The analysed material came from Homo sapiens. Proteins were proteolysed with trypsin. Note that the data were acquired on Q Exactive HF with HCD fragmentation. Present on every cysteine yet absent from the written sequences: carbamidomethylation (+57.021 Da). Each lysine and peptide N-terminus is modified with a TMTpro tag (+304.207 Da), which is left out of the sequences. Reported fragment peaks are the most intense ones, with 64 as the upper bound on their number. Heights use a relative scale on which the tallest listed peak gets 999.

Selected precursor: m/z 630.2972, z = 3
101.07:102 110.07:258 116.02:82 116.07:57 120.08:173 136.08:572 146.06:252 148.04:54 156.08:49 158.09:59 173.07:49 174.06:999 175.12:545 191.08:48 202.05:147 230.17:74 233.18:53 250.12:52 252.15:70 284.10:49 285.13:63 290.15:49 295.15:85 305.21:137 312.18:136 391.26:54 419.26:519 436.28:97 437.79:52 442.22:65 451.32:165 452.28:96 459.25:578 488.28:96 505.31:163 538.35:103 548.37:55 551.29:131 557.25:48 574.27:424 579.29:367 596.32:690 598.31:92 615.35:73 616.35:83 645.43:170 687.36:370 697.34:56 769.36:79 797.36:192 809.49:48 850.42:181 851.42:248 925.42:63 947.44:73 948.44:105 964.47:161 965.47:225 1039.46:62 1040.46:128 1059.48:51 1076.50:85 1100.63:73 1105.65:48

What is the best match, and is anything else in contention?
NCW(diox)QNYLDFHR
Est. probability: 0.90
Not ruled out: none

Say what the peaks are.
101.07 -> immonium Q | 110.07 -> immonium H | 120.08 -> immonium F | 136.08 -> immonium Y | 158.09 -> y(1)-17 | 175.12 -> y(1) | 285.13 -> int. FH | 295.15 -> y(2)-17 | 305.21 -> intact tag | 312.18 -> y(2) | 391.26 -> a(1) | 419.26 -> b(1) | 442.22 -> y(3)-17 | 459.25 -> y(3) | 551.29 -> a(2) | 557.25 -> y(4)-17 | 574.27 -> y(4) | 579.29 -> b(2) | 687.36 -> y(5) | 769.36 -> a(3) | 797.36 -> b(3) | 850.42 -> y(6) | 925.42 -> b(4) | 947.44 -> y(7)-17 | 964.47 -> y(7) | 1039.46 -> b(5)